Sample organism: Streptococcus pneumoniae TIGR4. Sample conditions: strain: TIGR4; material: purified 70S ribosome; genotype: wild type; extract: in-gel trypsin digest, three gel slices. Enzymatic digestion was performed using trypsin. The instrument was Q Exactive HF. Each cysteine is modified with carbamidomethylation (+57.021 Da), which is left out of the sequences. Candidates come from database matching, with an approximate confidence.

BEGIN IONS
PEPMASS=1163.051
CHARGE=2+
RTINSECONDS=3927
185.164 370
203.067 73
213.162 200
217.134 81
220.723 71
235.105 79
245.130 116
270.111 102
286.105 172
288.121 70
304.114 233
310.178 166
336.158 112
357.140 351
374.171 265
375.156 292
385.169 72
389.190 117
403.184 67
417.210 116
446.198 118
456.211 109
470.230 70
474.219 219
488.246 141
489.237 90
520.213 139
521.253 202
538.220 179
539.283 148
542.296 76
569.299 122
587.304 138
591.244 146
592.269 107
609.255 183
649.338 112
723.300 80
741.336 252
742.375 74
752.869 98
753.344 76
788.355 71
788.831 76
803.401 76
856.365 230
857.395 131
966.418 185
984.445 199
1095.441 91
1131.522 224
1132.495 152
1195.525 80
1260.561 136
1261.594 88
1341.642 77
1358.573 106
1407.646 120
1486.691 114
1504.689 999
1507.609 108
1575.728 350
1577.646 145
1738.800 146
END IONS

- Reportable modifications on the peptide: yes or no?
  Negative.

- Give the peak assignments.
  310.178 -> y2; 539.283 -> y4; 741.336 -> y6; 856.365 -> y7; 984.445 -> y8; 1131.522 -> y9; 1260.561 -> y10; 1407.646 -> y11; 1504.689 -> y12; 1575.728 -> y13; 788.355 -> y13²⁺; 1738.800 -> y14; 213.162 -> b2; 587.304 -> b6; 1341.642 -> b12; 1486.691 -> y12-H2O; 569.299 -> b6-H2O; 803.401 -> b8-H2O; 185.164 -> a2; 203.067 -> internal-SD; 217.134 -> internal-PF-CO; 235.105 -> internal-AY; 245.130 -> internal-PF; 304.114 -> internal-SDT; 374.171 -> internal-PFE; 403.184 -> internal-VSDT

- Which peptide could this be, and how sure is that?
  IVSDTAYAPFEFKDSDQTYK
Estimated confidence: 99%

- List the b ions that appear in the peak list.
  b2, b6 and b12.

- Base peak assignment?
  m/z 1504.689 is assigned as y12, that is, the last 12 residues (PFEFKDSDQTYK), charge 1+.

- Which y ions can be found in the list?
  y2, y4, y6, y7, y8, y9, y10, y11, y12, y13 and y14.

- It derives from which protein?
  Amino acid ABC transporter, amino acid-binding protein/permease protein (SP_1241, A0A0H2UQ91), residues 28 to 47.